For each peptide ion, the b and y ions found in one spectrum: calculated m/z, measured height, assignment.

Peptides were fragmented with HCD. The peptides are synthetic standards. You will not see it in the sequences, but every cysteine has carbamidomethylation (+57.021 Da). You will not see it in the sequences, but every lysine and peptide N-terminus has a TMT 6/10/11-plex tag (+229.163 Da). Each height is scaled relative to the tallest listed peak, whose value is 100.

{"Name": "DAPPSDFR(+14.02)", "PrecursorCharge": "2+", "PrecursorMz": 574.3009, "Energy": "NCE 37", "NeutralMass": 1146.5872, "peaks": [[189.135, 28, "y_1"], [336.203, 100, "y_2"], [345.197, 28, "b_1"], [366.687, 2, "y_6^2"], [416.234, 33, "b_2"], [451.230, 3, "y_3"], [513.287, 8, "b_3"], [635.315, 4, "y_5"], [697.372, 3, "b_5"], [732.367, 15, "y_6"], [803.405, 25, "y_7"], [812.399, 48, "b_6"], [959.467, 5, "b_7"]]}

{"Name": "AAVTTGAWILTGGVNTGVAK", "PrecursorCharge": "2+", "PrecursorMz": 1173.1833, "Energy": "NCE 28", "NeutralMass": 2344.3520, "peaks": [[301.207, 22, "b_1"], [372.244, 32, "b_2"], [376.276, 64, "y_1"], [447.313, 59, "y_2"], [471.313, 84, "b_3"], [546.381, 8, "y_3"], [572.361, 45, "b_4"], [603.403, 30, "y_4"], [673.408, 45, "b_5"], [704.450, 24, "y_5"], [730.430, 27, "b_6"], [801.467, 85, "b_7"], [818.493, 51, "y_6"], [917.562, 12, "y_7"], [974.583, 29, "y_8"], [987.546, 74, "b_8"], [1031.605, 81, "y_9"], [1100.630, 89, "b_9"], [1132.652, 80, "y_10"], [1213.714, 73, "b_10"], [1245.736, 100, "y_11"], [1314.762, 41, "b_11"], [1358.820, 42, "y_12"], [1371.783, 9, "b_12"], [1428.805, 9, "b_13"], [1527.873, 18, "b_14"], [1544.900, 29, "y_13"], [1615.937, 8, "y_14"], [1641.916, 6, "b_15"], [1672.958, 14, "y_15"], [1774.006, 8, "y_16"], [1875.054, 11, "y_17"], [1899.054, 6, "b_18"], [1970.091, 4, "b_19"]]}

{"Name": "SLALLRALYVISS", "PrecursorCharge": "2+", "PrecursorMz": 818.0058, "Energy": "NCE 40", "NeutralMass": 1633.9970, "peaks": [[106.050, 4, "y_1"], [193.082, 15, "y_2"], [306.166, 2, "y_3"], [317.202, 34, "b_1"], [430.286, 19, "b_2"], [442.300, 24, "b_6^2"], [477.819, 10, "b_7^2"], [501.323, 32, "b_3"], [534.361, 23, "b_8^2"], [614.407, 49, "b_4"], [615.892, 100, "b_9^2"], [665.426, 65, "b_10^2"], [721.968, 24, "b_11^2"], [727.492, 18, "b_5"], [765.484, 11, "b_12^2"], [883.593, 4, "b_6"], [908.520, 3, "y_8"], [954.630, 2, "b_7"], [1021.604, 5, "y_9"], [1067.714, 5, "b_8"], [1134.688, 5, "y_10"], [1205.725, 10, "y_11"], [1230.777, 12, "b_9"], [1318.809, 5, "y_12"], [1329.846, 9, "b_10"]]}

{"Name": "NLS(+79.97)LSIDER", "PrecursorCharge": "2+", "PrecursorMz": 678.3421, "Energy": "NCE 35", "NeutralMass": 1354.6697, "peaks": [[175.119, 22, "y_1"], [304.162, 100, "y_2"], [344.213, 15, "b_1"], [419.188, 3, "y_3"], [457.297, 6, "b_2"], [619.305, 4, "y_5"], [732.389, 4, "y_6"], [1052.523, 2, "b_7"]]}

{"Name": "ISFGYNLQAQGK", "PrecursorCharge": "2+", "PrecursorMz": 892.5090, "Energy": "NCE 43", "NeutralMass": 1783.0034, "peaks": [[343.254, 100, "b_1"], [376.276, 37, "y_1"], [430.286, 79, "b_2"], [433.297, 75, "y_2"], [561.356, 38, "y_3"], [577.355, 27, "b_3"], [632.393, 42, "y_4"], [634.376, 58, "b_4"], [760.451, 16, "y_5"], [797.440, 27, "b_5"], [873.536, 12, "y_6"], [911.482, 56, "b_6"], [1024.567, 12, "b_7"], [1152.625, 13, "b_8"], [1207.663, 6, "y_9"]]}

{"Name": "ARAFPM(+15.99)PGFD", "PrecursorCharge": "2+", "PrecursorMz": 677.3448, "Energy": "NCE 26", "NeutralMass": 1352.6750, "peaks": [[281.113, 17, "y_2"], [301.207, 2, "b_1"], [386.737, 7, "b_5^2"], [435.187, 100, "y_4"], [457.308, 3, "b_2"], [460.255, 41, "b_6^2"], [508.781, 5, "b_7^2"], [528.346, 5, "b_3"], [537.292, 33, "b_8^2"], [582.223, 3, "y_5"], [610.826, 87, "b_9^2"], [675.414, 35, "b_4"], [679.276, 15, "y_6"], [772.467, 5, "b_5"], [826.344, 3, "y_7"], [919.502, 65, "b_6"]]}

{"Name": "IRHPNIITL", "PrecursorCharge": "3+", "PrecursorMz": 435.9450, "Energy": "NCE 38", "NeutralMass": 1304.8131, "peaks": [[132.102, 14, "y_1"], [233.150, 11, "y_2"], [318.711, 5, "b_3^2"], [367.237, 2, "b_4^2"], [424.259, 100, "b_5^2"], [480.801, 32, "b_6^2"], [499.355, 4, "b_2"], [537.343, 9, "b_7^2"], [636.414, 2, "b_3"], [847.510, 5, "b_5"], [960.594, 2, "b_6"]]}

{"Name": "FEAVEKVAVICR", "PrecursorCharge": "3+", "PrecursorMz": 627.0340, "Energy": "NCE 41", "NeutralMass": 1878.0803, "peaks": [[175.119, 66, "y_1"], [335.150, 16, "y_2"], [377.239, 28, "b_1"], [448.234, 15, "y_3"], [506.281, 44, "b_2"], [537.836, 22, "y_7^2"], [547.302, 13, "y_4"], [577.318, 47, "b_3"], [581.847, 65, "b_6^2"], [602.358, 11, "y_8^2"], [618.339, 31, "y_5"], [631.381, 53, "b_7^2"], [651.892, 11, "y_9^2"], [666.900, 100, "b_8^2"], [676.387, 28, "b_4"], [687.410, 24, "y_10^2"], [716.434, 46, "b_9^2"], [717.408, 27, "y_6"], [751.932, 23, "y_11^2"], [772.976, 9, "b_10^2"], [805.429, 26, "b_5"], [852.992, 19, "b_11^2"], [1074.666, 7, "y_7"], [1162.687, 1, "b_6"], [1203.708, 11, "y_8"], [1302.776, 5, "y_9"], [1332.793, 1, "b_8"], [1373.814, 4, "y_10"], [1502.856, 2, "y_11"]]}

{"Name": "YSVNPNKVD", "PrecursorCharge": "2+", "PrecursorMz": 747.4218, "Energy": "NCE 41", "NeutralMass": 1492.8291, "peaks": [[393.234, 61, "b_1"], [480.266, 96, "b_2"], [579.334, 55, "b_3"], [590.371, 27, "y_3"], [631.369, 29, "b_7^2"], [680.903, 5, "b_8^2"], [693.377, 100, "b_4"], [704.414, 14, "y_4"], [790.430, 6, "b_5"], [801.467, 99, "y_5"], [904.473, 19, "b_6"], [915.510, 28, "y_6"], [1014.578, 6, "y_7"], [1101.610, 15, "y_8"]]}

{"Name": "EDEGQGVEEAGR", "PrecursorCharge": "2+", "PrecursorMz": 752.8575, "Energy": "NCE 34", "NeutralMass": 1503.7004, "peaks": [[175.119, 31, "y_1"], [232.140, 8, "y_2"], [303.178, 75, "y_3"], [359.213, 37, "b_1"], [432.220, 41, "y_4"], [474.240, 100, "b_2"], [561.263, 7, "y_5"], [603.282, 30, "b_3"], [660.304, 10, "b_4"], [717.353, 12, "y_7"], [788.362, 15, "b_5"], [845.384, 16, "b_6"], [902.433, 19, "y_9"], [944.452, 12, "b_7"], [1031.475, 27, "y_10"], [1073.495, 14, "b_8"], [1146.502, 7, "y_11"], [1202.537, 9, "b_9"], [1273.575, 2, "b_10"], [1330.596, 2, "b_11"]]}

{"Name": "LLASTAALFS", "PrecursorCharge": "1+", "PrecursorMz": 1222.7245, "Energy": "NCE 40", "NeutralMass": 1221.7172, "peaks": [[253.118, 1, "y_2"], [343.254, 100, "b_1"], [456.338, 70, "b_2"], [527.375, 47, "b_3"], [614.407, 35, "b_4"], [715.455, 28, "b_5"], [786.492, 23, "b_6"], [857.529, 12, "b_7"], [970.613, 1, "b_8"]]}